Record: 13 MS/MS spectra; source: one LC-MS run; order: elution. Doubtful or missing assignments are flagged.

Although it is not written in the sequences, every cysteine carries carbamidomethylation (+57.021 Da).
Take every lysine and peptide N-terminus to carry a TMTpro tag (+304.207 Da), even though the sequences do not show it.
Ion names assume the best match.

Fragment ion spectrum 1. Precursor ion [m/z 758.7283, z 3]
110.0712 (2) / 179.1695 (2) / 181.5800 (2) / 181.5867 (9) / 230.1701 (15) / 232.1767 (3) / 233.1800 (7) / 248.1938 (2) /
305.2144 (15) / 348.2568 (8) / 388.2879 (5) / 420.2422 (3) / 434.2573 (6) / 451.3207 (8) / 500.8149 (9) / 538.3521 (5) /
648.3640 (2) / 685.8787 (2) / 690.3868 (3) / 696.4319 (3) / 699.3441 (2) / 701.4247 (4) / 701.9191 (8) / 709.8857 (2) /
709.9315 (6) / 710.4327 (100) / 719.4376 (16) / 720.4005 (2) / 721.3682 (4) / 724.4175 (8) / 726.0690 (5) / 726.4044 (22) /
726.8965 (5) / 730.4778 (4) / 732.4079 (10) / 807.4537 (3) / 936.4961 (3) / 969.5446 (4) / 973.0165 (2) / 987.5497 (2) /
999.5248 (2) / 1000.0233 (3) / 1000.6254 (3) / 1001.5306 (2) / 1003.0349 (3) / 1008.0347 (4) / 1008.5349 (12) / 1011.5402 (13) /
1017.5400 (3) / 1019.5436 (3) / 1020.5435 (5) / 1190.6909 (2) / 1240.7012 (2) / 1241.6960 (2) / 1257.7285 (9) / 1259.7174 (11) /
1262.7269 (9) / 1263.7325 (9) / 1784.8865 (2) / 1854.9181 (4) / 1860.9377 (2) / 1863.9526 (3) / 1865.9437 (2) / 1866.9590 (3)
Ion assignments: whole tag (305.2144), b(1) (434.2573), y(1) (451.3207), y(2) (538.3521), b(4) (721.3682), y(4) (724.4175), parent-H3PO4^3 (726.0690), b(8)-H3PO4^2 (726.8965), y(5)-H3PO4 (807.4537), y(6)-H3PO4 (936.4961), b(6) (1240.7012), b(6) iso1 (1241.6960)
Best hit: ETGESKET(+79.97)GESK 85%

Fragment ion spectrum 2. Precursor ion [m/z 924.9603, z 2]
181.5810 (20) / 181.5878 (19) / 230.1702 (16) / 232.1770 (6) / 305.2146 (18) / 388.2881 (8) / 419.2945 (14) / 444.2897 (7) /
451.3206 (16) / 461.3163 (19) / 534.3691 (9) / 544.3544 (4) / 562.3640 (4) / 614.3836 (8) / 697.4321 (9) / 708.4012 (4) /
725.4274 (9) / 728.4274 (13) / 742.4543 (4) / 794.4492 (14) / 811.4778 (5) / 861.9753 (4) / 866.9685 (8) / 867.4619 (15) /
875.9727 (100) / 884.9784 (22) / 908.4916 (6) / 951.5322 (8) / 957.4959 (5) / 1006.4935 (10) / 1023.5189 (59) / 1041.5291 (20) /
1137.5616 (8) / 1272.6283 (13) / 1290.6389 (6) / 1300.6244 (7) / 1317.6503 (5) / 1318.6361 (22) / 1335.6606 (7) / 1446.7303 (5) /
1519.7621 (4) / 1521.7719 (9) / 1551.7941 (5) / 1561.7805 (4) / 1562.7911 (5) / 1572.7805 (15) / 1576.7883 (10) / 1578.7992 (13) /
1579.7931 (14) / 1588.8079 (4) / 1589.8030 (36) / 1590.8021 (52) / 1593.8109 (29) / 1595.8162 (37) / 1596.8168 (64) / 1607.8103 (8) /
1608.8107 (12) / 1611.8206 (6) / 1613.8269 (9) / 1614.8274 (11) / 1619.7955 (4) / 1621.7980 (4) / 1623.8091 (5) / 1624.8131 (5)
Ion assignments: whole tag (305.2146), y(1) (451.3206), b(1) (461.3163), a(2) (534.3691), b(2)-H2O (544.3544), b(2) (562.3640), y(2) (614.3836), a(3) (697.4321), b(3)-NH3 (708.4012), b(3) (725.4274), y(3) (728.4274), b(4)-H3PO4 (794.4492), parent-H3PO4^2 (875.9727), b(5)-H3PO4 (908.4916), y(5) (957.4959), b(6)-H3PO4 (1023.5189), b(7)-H3PO4 (1137.5616), y(8)-H3PO4 (1290.6389), b(8)-H3PO4 (1300.6244)
Best hit: RTYS(+79.97)NDNYK 99%

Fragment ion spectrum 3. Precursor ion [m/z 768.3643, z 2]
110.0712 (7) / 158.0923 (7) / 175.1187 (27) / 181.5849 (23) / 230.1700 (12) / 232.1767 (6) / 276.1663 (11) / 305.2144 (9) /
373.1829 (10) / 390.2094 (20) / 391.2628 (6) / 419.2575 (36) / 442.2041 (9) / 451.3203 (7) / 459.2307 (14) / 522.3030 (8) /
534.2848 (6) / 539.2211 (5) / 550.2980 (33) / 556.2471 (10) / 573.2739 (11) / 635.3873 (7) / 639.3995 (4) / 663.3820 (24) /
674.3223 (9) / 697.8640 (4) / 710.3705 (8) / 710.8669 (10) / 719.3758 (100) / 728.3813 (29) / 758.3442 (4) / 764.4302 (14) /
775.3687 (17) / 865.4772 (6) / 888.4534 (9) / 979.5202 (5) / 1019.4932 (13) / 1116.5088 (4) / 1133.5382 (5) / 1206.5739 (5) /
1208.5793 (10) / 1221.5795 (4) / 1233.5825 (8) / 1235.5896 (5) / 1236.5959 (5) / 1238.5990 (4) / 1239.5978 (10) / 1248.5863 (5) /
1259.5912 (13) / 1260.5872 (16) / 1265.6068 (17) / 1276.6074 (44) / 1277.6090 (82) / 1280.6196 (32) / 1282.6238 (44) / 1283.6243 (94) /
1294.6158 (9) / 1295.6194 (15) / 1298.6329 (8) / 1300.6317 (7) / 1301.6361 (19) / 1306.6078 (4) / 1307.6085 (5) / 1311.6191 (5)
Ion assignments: y(1)-NH3 (158.0923), y(1) (175.1187), y(2) (276.1663), whole tag (305.2144), y(3)-NH3 (373.1829), y(3) (390.2094), a(1) (391.2628), b(1) (419.2575), y(4)-H3PO4 (459.2307), a(2) (522.3030), b(2) (550.2980), y(5)-H3PO4 (573.2739), a(3) (635.3873), b(3) (663.3820), y(6)-H3PO4 (674.3223), parent-H3PO4^2 (719.3758), b(4) (764.4302), y(7)-H3PO4 (775.3687), b(5) (865.4772), y(8)-H3PO4 (888.4534), b(6) (979.5202), y(9)-H3PO4 (1019.4932)
Best hit: NMITTNS(+79.97)NTR 99%

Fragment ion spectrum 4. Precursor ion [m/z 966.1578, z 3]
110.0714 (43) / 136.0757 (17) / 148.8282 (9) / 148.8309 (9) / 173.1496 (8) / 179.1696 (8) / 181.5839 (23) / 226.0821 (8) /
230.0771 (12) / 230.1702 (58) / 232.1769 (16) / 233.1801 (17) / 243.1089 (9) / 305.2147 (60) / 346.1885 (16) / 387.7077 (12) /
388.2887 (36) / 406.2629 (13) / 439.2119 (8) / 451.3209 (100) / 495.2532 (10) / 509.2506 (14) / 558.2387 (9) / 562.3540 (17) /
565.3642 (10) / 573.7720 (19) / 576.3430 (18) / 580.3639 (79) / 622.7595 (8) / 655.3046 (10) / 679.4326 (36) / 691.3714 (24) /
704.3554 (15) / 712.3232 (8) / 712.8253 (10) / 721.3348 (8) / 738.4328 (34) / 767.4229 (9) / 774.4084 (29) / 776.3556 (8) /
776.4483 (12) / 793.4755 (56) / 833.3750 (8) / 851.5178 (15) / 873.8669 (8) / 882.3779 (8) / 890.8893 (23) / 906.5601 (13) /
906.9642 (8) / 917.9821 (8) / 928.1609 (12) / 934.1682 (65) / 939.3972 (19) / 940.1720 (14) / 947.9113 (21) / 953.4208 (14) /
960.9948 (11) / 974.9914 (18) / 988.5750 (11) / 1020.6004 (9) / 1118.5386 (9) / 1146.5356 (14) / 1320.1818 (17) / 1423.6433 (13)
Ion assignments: imm H (110.0714), whole tag (305.2147), b(1) (406.2629), y(1) (451.3209), y(2)-H2O (562.3540), y(2) (580.3639), y(4) (738.4328), y(5) (851.5178), b(5) (953.4208), y(6) (988.5750)
Best hit: TCEEEINKS(+79.97)EHIGTEK 90%

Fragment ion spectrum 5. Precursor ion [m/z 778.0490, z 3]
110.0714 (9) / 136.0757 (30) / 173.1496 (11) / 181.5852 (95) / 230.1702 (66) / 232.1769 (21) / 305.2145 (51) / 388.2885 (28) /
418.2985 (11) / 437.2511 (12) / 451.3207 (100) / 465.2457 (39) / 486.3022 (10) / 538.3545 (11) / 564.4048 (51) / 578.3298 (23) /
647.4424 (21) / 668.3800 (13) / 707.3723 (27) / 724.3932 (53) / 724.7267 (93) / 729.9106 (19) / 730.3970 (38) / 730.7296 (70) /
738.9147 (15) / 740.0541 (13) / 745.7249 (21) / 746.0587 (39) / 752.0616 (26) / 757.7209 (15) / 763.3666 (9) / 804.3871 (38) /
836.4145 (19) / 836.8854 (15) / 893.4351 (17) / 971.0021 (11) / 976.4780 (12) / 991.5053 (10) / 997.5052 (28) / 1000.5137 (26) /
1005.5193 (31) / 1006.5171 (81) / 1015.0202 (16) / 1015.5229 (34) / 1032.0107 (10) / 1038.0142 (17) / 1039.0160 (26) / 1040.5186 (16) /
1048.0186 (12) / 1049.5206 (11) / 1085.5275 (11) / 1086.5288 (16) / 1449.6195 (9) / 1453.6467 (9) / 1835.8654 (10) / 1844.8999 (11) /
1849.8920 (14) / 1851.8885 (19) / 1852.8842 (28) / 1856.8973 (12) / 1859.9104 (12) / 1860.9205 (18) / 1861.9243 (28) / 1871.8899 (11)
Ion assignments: imm Y (136.0757), whole tag (305.2145), a(1) (437.2511), y(1) (451.3207), b(1) (465.2457), y(2) (564.4048), b(2) (578.3298), y(3)-H3PO4 (647.4424), b(3) (707.3723), y(10)-H2O^2 (804.3871), b(4) (836.4145), b(5) (893.4351), b(6)-CH4SO (976.4780), y(12)-H2O (1849.8920)
Best hit: CLEEGM(+15.99)YRNNT(+79.97)IK 90%; alternatively CLEEGM(+15.99)Y(+79.97)RNNTIK 5%

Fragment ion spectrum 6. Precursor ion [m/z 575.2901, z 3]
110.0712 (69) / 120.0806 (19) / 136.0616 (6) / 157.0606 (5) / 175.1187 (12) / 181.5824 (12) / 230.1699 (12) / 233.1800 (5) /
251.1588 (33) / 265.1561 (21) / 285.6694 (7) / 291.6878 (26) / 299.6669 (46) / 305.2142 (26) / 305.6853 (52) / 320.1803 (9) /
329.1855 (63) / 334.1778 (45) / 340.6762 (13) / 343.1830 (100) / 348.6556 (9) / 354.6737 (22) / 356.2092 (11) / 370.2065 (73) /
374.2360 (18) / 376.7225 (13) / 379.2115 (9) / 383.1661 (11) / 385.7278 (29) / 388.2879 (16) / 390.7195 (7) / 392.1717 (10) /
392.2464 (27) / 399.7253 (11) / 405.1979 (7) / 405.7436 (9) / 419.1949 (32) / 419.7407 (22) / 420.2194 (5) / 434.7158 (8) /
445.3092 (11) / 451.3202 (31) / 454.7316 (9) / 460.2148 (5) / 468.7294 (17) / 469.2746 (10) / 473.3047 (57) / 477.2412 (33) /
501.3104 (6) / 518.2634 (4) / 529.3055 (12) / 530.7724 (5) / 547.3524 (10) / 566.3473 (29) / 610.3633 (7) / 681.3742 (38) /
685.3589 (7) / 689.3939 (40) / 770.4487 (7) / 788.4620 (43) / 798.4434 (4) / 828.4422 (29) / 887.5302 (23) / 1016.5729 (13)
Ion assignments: imm H (110.0712), imm F (120.0806), b(2)^2 (265.1561), b(3)-H3PO4^2 (299.6669), whole tag (305.2142), b(4)-H3PO4^2 (343.1830), b(3)^2 (348.6556), b(4)-H2O^2 (383.1661), b(4)^2 (392.1717), b(1) (392.2464), b(5)-H3PO4^2 (399.7253), y(1) (451.3202), a(2) (501.3104), b(2) (529.3055), b(7)-H3PO4^2 (530.7724), y(2) (566.3473), y(3) (681.3742), b(4)-H3PO4 (685.3589), b(5)-H3PO4 (798.4434), y(4) (828.4422)
Best hit: SHS(+79.97)SLFDDK 98%

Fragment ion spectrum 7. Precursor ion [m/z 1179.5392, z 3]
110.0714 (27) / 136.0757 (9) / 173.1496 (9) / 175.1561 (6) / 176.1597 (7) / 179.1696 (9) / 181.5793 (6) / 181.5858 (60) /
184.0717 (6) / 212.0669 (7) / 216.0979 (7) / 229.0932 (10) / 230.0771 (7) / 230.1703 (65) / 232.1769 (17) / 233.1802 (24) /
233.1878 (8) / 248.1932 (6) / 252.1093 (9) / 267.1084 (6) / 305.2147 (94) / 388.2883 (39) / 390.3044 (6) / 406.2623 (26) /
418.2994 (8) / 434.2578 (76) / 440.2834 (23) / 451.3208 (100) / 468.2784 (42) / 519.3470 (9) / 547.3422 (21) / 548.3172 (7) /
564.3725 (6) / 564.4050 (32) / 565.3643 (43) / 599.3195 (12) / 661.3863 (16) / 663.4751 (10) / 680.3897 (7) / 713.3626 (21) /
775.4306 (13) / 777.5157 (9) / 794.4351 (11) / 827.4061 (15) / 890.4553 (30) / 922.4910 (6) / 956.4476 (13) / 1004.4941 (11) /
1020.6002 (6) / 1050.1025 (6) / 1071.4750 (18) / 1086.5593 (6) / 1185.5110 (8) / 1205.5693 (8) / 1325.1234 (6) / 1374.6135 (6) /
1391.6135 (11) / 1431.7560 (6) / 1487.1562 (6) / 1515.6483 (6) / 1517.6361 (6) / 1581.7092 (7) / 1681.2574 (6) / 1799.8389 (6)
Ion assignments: imm H (110.0714), imm Y (136.0757), whole tag (305.2147), a(1) (440.2834), y(1) (451.3208), b(1) (468.2784), y(2) (564.4050), b(2) (599.3195), y(3) (663.4751), b(3) (713.3626), y(4) (777.5157), b(4) (827.4061), b(5) (956.4476), y(6) (1020.6002), b(6) (1071.4750), b(7) (1185.5110), y(10)-H3PO4 (1431.7560)
Best hit: YMNNEDNTNNINEHNNNS(+79.97)NENVIK 95%; alternatively YMNNEDNT(+79.97)NNINEHNNNSNENVIK 5%

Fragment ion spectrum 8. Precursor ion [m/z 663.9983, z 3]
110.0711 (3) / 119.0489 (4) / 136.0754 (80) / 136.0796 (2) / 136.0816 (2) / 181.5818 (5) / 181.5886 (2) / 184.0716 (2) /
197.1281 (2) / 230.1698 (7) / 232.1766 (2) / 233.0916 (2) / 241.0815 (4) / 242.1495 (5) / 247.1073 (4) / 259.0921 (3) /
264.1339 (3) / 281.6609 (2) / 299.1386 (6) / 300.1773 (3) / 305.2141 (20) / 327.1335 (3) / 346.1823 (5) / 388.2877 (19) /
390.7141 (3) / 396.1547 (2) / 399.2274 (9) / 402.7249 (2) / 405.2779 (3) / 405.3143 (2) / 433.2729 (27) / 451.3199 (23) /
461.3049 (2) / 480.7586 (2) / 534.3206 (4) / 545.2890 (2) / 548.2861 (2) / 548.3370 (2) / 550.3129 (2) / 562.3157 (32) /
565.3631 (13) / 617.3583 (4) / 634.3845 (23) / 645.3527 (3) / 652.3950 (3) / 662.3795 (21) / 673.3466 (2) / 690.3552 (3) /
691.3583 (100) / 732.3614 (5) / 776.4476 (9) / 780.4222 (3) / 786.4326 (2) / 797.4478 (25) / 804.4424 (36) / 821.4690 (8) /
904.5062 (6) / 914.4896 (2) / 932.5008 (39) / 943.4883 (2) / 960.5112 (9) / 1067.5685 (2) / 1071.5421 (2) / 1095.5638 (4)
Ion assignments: imm Y (136.0754), int. EE-H2O (241.0815), int. LQ (242.1495), int. EE (259.0921), int. YY-CO (299.1386), whole tag (305.2141), int. YY (327.1335), y(4)-H3PO4^2 (399.2274), a(1) (405.2779), b(1) (433.2729), y(1) (451.3199), y(5)-H3PO4^2 (480.7586), a(2) (534.3206), b(2)-NH3 (545.2890), y(2)-NH3 (548.3370), b(2) (562.3157), y(2) (565.3631), y(3)-H3PO4 (634.3845), b(3)-H2O (673.3466), b(3) (691.3583), y(3) (732.3614), a(4) (776.4476), b(4)-H2O (786.4326), y(4)-H3PO4 (797.4478), b(4) (804.4424), a(5) (904.5062), b(5)-H2O (914.4896), b(5) (932.5008), y(5)-H3PO4 (960.5112), a(6) (1067.5685), b(6) (1095.5638)
Best hit: QEELQYYS(+79.97)NK 99%

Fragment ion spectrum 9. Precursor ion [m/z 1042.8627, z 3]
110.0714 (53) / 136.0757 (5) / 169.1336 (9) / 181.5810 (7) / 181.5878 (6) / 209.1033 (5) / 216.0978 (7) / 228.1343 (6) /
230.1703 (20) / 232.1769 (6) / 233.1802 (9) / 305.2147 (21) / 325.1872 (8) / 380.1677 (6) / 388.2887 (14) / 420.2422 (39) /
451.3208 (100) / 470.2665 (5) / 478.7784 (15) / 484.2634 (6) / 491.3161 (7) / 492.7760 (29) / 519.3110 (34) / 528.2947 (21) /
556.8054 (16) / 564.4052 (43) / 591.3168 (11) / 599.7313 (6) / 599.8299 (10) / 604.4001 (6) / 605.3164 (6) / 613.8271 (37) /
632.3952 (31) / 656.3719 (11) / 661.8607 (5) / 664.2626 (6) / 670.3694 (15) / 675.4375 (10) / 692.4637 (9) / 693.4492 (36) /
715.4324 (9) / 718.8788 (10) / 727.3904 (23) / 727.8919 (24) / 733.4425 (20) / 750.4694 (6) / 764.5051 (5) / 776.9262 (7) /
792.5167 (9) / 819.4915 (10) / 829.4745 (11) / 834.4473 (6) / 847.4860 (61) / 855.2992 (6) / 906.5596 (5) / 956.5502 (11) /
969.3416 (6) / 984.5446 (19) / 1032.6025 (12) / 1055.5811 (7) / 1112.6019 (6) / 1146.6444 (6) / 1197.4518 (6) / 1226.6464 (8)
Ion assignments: imm H (110.0714), int. HA (209.1033), int. TN (216.0978), int. NI (228.1343), whole tag (305.2147), int. NHAG (380.1677), b(1) (420.2422), y(1) (451.3208), b(6)-NH3^2 (484.2634), a(2) (491.3161), b(6)^2 (492.7760), b(2) (519.3110), b(7)^2 (528.2947), b(8)^2 (556.8054), y(2) (564.4052), a(3) (604.4001), b(9)-NH3^2 (605.3164), b(9)^2 (613.8271), b(3) (632.3952), b(10)-NH3^2 (661.8607), b(10)^2 (670.3694), y(3)-H2O (675.4375), y(3) (693.4492), b(4)-H2O (715.4324), b(11)-NH3^2 (718.8788), b(11)^2 (727.3904), b(11)^2 iso1 (727.8919), b(4) (733.4425), b(12)^2 (776.9262), y(4) (792.5167), a(5) (819.4915), b(5)-H2O (829.4745), b(5) (847.4860), y(5) (906.5596), a(6) (956.5502), b(6) (984.5446), y(7)-H3PO4 (1032.6025), b(7) (1055.5811), b(8) (1112.6019), y(8)-H3PO4 (1146.6444), b(9) (1226.6464)
Best hit: DVITNHAGNINVNSENGS(+79.97)NVEIK 98%

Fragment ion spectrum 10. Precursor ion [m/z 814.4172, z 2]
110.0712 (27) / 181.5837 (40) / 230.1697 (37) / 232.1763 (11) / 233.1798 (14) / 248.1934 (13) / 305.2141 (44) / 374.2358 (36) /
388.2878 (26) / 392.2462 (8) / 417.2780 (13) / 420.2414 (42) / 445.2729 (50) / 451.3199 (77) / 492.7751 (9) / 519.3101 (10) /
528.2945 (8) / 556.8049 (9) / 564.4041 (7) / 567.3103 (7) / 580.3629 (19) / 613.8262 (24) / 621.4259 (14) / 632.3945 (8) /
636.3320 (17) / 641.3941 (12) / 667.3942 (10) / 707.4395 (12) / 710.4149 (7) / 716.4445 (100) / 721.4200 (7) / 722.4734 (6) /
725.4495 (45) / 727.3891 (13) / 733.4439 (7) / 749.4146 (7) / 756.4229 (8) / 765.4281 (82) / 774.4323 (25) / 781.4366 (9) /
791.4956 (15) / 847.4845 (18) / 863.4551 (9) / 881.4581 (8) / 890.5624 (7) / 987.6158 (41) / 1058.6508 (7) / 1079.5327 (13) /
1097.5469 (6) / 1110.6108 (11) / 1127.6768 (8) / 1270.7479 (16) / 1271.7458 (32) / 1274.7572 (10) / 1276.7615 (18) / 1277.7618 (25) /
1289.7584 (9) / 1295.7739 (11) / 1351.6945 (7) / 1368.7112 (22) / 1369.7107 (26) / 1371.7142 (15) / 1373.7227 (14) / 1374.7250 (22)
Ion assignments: whole tag (305.2141), a(1) (392.2462), b(1) (420.2414), y(1) (451.3199), b(2) (567.3103), y(2) (580.3629), b(3)-H3PO4 (636.3320), y(3) (667.3942), b(4)-H3PO4 (749.4146), parent-H3PO4^2 (765.4281), y(4) (781.4366), b(5)-H3PO4 (863.4551), b(7)-H3PO4 (1079.5327), y(7)-H3PO4 (1110.6108)
Best hit: DFS(+79.97)LNSEK 99%

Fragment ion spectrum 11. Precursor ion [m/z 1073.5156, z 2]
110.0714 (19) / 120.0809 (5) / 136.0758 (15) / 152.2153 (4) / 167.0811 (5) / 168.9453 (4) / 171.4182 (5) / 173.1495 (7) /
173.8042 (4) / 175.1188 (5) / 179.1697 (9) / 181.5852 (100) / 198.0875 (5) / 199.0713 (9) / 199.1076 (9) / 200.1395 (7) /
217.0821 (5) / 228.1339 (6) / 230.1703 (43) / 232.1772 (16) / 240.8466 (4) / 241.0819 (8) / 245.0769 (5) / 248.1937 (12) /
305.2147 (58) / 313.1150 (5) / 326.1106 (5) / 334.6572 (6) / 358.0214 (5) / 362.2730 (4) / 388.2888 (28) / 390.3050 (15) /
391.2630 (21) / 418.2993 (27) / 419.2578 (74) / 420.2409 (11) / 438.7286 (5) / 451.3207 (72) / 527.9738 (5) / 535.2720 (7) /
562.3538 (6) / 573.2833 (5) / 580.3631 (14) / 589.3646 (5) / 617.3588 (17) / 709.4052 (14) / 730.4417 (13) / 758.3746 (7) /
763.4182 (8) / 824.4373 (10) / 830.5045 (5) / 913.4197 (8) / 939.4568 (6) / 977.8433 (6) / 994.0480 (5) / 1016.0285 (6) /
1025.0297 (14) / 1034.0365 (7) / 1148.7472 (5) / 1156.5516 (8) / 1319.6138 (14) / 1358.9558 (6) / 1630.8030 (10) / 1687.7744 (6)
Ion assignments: imm F (120.0809), imm Y (136.0758), whole tag (305.2147), a(1) (391.2630), b(1) (419.2578), y(1) (451.3207), y(2)-H2O (562.3538), y(2) (580.3631), a(3) (589.3646), b(3) (617.3588), y(3) (709.4052), b(4) (730.4417), y(4) (824.4373), y(5) (939.4568)
Best hit: NPTIYS(+79.97)FDDEEK 60%; alternatively NPTIY(+79.97)SFDDEEK 35%

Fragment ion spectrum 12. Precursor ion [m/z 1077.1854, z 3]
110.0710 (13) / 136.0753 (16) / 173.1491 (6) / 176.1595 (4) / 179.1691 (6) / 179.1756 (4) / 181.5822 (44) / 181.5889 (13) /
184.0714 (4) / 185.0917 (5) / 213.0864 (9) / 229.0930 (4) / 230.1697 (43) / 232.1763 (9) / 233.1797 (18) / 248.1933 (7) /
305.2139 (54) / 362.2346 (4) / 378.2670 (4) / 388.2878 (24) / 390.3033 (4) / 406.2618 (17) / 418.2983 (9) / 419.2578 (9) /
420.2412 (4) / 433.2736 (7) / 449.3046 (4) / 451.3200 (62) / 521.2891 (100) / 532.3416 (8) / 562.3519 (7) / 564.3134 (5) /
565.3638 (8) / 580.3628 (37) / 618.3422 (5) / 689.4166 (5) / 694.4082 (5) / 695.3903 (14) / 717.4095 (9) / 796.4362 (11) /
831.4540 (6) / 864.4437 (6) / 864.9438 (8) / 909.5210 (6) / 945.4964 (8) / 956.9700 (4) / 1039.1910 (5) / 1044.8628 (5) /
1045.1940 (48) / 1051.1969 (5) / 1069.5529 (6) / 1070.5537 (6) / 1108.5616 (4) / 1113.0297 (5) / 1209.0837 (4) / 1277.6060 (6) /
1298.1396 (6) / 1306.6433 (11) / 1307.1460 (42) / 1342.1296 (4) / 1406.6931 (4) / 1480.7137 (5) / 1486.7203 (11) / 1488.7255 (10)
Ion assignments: imm Y (136.0753), whole tag (305.2139), a(1) (378.2670), b(1) (406.2618), y(1) (451.3200), b(2) (521.2891), y(2)-H2O (562.3519), y(2) (580.3628), b(3) (618.3422), a(4) (689.4166), y(3) (695.3903), b(4) (717.4095), y(4) (796.4362), b(5) (831.4540), y(5) (909.5210), b(6) (945.4964), y(6) (1069.5529), y(6) iso1 (1070.5537), b(7) (1108.5616)
Best hit: TDPVNNYLS(+79.97)DRECVICLTDEK 90%; alternatively TDPVNNY(+79.97)LSDRECVICLTDEK 5%

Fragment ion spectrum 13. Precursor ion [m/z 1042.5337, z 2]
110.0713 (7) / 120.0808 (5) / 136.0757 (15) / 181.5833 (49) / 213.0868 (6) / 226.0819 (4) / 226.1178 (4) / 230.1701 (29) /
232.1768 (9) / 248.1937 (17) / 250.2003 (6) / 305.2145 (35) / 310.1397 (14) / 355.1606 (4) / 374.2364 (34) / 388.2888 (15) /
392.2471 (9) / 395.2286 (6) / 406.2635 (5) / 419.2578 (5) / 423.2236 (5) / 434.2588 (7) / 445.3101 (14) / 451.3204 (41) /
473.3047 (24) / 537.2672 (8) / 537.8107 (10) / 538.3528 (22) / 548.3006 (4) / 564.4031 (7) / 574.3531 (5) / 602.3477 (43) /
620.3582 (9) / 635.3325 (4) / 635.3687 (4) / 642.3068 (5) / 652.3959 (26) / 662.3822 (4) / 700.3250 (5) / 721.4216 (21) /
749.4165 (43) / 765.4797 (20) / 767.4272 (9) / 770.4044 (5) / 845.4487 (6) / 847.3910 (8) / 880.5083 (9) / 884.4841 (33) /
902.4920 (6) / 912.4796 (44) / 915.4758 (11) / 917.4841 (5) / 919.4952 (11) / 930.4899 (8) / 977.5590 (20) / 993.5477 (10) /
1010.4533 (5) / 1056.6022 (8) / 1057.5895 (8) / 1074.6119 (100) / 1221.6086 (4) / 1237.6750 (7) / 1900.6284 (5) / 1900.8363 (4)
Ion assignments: imm F (120.0808), imm Y (136.0757), int. PD (213.0868), whole tag (305.2145), int. PPD (310.1397), int. PPDI (423.2236), y(1) (451.3204), b(2)-H3PO4 (473.3047), int. PPDIN (537.2672), y(7)^2 (537.8107), y(2) (538.3528), b(3)-H3PO4 (602.3477), y(3)-NH3 (635.3687), y(3) (652.3959), b(3) (700.3250), b(4)-H3PO4 (749.4165), y(4) (765.4797), b(4) (847.3910), y(5) (880.5083), b(5)-H3PO4 (912.4796), y(6) (977.5590), parent-H3PO4^2 (993.5477), b(5) (1010.4533), y(7)-H2O (1056.6022), y(7)-NH3 (1057.5895), y(7) (1074.6119), b(8)-H3PO4 (1221.6086), y(8) (1237.6750)
Best hit: S(+79.97)VEFYPPDINSK 99%

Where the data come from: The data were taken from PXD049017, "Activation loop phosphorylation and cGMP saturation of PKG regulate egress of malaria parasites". Taxonomy: Plasmodium falciparum 3D7. Recorded for this sample: strain: 3D7; material: schizonts; treatment: compound 2 for 2 h then washout for 15 min; extract: phosphopeptides (SMOAC TiO2 and Fe-NTA), high pH reversed-phase fraction; tmt mix: PKG-GFP control, pkg T695A and pkg T695E lines (rapamycin treated), 3 biological x 2 technical replicates; fraction: 4. Cleaved with trypsin. Tandem mass spectra were obtained on Orbitrap Eclipse by means of HCD fragmentation.